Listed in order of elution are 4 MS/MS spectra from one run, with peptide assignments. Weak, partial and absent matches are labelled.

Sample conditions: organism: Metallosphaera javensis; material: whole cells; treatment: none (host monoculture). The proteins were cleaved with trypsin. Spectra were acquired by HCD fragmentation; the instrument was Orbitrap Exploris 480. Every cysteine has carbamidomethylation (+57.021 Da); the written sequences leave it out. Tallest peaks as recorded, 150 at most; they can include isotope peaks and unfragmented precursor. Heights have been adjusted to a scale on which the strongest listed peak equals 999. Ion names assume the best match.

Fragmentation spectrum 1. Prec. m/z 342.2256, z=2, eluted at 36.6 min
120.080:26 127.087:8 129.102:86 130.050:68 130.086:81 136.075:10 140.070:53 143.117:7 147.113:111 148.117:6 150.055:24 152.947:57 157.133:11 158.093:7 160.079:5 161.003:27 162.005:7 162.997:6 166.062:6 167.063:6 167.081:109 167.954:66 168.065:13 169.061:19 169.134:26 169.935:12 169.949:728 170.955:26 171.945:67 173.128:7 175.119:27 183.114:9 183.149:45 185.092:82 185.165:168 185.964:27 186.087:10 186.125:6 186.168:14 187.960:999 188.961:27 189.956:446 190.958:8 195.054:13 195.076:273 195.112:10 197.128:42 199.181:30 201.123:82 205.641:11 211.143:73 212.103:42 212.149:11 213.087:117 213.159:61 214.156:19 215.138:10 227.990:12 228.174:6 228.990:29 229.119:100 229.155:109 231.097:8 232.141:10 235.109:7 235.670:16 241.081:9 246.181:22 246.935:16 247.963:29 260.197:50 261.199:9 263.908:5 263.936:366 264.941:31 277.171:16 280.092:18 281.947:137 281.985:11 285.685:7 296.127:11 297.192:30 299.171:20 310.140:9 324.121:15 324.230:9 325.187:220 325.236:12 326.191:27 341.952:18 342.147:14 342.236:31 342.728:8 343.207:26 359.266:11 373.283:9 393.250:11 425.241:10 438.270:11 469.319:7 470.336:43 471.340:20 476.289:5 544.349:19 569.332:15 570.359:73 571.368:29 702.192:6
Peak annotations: 147.113 [y1], 246.181 [y2], 359.266 [y3], 570.359 [y6], 285.685 [y6(2+)], 211.143 [b2], 325.187 [b4], 438.270 [b5], 129.102 [y1-18], 130.086 [y1-17], 229.155 [y2-17], 277.171 [y6-17(2+)], 183.149 [a2], 297.192 [a4], 148.117 [y1 isotope], 212.149 [b2 isotope], 326.191 [b4 isotope], 571.368 [y6 isotope]
Possible identities:
* LPGGLVK: 70%
Precursor neutral mass: 682.437 Da

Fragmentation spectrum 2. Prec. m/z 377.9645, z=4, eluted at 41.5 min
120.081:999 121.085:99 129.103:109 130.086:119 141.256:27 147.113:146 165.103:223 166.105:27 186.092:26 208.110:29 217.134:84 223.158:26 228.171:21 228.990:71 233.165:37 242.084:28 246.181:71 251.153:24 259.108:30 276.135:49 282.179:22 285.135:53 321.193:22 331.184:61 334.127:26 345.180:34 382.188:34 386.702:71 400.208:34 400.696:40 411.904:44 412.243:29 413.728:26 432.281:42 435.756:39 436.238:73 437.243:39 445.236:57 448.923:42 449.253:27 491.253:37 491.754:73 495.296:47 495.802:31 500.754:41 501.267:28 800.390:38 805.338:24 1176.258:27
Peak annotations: no assignments
Possible identities: unknown
Precursor neutral mass: 1507.829 Da

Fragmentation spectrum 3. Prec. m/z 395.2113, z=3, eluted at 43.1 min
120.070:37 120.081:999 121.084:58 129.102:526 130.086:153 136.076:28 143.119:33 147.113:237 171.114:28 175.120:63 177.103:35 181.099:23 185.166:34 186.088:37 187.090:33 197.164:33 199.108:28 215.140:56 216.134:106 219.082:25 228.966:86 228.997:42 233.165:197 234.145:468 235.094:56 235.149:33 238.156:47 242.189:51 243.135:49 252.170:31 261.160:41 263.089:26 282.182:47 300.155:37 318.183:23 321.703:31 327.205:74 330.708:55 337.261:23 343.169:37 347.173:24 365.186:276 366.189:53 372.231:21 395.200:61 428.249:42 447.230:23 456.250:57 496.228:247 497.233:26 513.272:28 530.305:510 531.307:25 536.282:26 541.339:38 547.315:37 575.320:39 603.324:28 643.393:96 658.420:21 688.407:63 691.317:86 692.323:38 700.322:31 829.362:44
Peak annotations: 147.113 [y1], 234.145 [y2], 365.186 [y3], 496.228 [y4], 700.322 [y6], 829.362 [y7], 242.189 [b2], 541.339 [b5], 688.407 [b6], 129.102 [y1-18], 130.086 [y1-17], 216.134 [y2-18], 347.173 [y3-18], 337.261 [b3-18], 215.140 [int LE-28], 219.082 [int MS], 235.094 [int MM-28], 243.135 [int LE], 263.089 [int MM], 300.155 [int LEG], 428.249 [int KLEG], 120.081 [immonium F], 121.084 [immonium F isotope], 235.149 [y2 isotope], 366.189 [y3 isotope], 497.233 [y4 isotope]
Possible identities:
* LKLEGFMMSK: 99%
Calculated monoisotopic mass: 1182.6141 Da
Precursor neutral mass: 1182.612 Da

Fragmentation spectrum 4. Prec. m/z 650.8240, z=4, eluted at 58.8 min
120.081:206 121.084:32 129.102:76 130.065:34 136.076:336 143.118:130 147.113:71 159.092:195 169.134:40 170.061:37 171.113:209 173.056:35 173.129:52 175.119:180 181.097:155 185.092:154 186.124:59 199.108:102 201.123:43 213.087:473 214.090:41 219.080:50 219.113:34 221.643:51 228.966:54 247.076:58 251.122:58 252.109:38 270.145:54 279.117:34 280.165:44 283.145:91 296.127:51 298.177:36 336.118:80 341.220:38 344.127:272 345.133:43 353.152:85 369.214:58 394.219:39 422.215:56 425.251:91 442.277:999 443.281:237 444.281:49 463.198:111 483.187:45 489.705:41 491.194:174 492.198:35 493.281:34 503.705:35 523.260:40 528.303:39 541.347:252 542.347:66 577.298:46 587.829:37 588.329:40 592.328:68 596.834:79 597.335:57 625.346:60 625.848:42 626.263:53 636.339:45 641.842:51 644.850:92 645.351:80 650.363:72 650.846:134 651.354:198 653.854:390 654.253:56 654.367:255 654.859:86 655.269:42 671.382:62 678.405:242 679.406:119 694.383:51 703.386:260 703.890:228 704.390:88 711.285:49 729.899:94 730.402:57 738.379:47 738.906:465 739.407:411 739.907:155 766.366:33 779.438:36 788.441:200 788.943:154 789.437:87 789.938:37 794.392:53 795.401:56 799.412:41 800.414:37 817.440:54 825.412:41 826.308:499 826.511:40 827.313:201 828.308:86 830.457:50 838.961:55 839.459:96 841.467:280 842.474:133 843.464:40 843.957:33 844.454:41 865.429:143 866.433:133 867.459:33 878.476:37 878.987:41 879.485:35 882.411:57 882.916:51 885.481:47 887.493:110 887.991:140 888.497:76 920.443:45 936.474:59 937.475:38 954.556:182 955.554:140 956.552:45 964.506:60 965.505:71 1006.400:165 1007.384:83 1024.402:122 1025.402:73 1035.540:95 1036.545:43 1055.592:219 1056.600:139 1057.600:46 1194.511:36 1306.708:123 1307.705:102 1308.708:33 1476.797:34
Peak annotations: no assignments
Possible identities: no confident match
Precursor neutral mass: 2599.267 Da